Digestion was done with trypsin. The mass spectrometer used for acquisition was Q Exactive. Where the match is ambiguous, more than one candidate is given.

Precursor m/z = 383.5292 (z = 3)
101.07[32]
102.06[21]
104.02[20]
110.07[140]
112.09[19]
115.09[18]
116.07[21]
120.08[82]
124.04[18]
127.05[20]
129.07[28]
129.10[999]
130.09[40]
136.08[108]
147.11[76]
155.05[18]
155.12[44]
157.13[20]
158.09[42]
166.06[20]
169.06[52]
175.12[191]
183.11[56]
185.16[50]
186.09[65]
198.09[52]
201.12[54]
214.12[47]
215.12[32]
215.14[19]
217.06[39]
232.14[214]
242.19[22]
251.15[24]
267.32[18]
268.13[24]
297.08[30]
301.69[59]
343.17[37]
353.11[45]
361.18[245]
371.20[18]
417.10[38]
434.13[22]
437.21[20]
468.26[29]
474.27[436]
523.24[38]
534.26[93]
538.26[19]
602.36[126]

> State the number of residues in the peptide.
10 residues in total.

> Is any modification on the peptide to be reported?
Yes, list oxidation on M1.

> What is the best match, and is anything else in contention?
M(ox)NGDIKIEGR (0.99)

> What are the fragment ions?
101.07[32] [n/a]
102.06[21] [immonium E]
104.02[20] [n/a]
110.07[140] [n/a]
112.09[19] [immonium R-NH3]
115.09[18] [n/a]
116.07[21] [n/a]
120.08[82] [n/a]
124.04[18] [n/a]
127.05[20] [n/a]
129.07[28] [n/a]
129.10[999] [n/a]
130.09[40] [n/a]
136.08[108] [n/a]
147.11[76] [n/a]
155.05[18] [n/a]
155.12[44] [n/a]
157.13[20] [n/a]
158.09[42] [y1-NH3]
166.06[20] [n/a]
169.06[52] [n/a]
175.12[191] [y1]
183.11[56] [n/a]
185.16[50] [n/a]
186.09[65] [n/a]
198.09[52] [b2-CH4SO]
201.12[54] [n/a]
214.12[47] [n/a]
215.12[32] [y2-NH3]
215.14[19] [n/a]
217.06[39] [n/a]
232.14[214] [y2]
242.19[22] [n/a]
251.15[24] [n/a]
267.32[18] [n/a]
268.13[24] [n/a]
297.08[30] [n/a]
301.69[59] [y5 2+]
343.17[37] [y3-H2O]
353.11[45] [n/a]
361.18[245] [y3]
371.20[18] [n/a]
417.10[38] [b4-NH3]
434.13[22] [b4]
437.21[20] [n/a]
468.26[29] [n/a]
474.27[436] [y4]
523.24[38] [n/a]
534.26[93] [n/a]
538.26[19] [n/a]
602.36[126] [y5]

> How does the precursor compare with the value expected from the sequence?
Compared with the calculated m/z (383.5291), the error amounts to +0.2 ppm.

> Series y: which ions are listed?
y1, y2, y3, y4 and y5.